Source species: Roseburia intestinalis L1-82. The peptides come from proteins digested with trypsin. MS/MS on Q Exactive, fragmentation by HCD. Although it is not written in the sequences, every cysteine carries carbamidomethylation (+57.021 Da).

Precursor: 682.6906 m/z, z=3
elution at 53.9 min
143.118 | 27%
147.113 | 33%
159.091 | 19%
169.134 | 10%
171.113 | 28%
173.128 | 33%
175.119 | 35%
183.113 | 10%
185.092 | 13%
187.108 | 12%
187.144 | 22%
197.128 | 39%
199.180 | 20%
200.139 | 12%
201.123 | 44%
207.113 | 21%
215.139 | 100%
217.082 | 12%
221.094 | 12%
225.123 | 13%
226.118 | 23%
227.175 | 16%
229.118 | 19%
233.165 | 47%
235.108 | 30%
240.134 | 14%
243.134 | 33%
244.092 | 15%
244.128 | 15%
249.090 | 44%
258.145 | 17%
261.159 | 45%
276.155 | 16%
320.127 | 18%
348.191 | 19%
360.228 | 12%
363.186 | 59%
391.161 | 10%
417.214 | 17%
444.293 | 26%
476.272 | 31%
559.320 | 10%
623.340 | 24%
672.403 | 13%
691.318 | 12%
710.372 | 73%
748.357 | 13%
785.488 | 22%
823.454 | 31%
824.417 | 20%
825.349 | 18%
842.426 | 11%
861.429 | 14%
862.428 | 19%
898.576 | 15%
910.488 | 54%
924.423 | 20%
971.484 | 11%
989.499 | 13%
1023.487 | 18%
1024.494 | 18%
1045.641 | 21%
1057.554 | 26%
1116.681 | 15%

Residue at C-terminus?
Lysine [K].

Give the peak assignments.
215.139: a2 | 710.372: y6 | 363.186: y3 | 910.488: y8 | 147.113: y1 | 243.134: b2 | 476.272: y4 | 823.454: y7 | 1057.554: y9 | 623.340: y5 | 824.417: b7-H2O | 348.191: b6-H2O++ | 258.145: y2-H2O | 276.155: y2 | 225.123: b2-H2O | 989.499: b8 | 842.426: b7 | 971.484: b8-H2O | 391.161: int NEF

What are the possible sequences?
ELIDKNEFFSLSFLSEK
Reliability: almost certain, 99%

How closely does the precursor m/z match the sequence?
By calculation the m/z is 682.6859, which means an error of +7.0 ppm.

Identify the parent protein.
Flavoredoxin (flr_1, C7GDU6), residues 66 to 82.

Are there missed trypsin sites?
The peptide has 1, after K5.

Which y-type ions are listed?
y1, y2, y3, y4, y5, y6, y7, y8 and y9.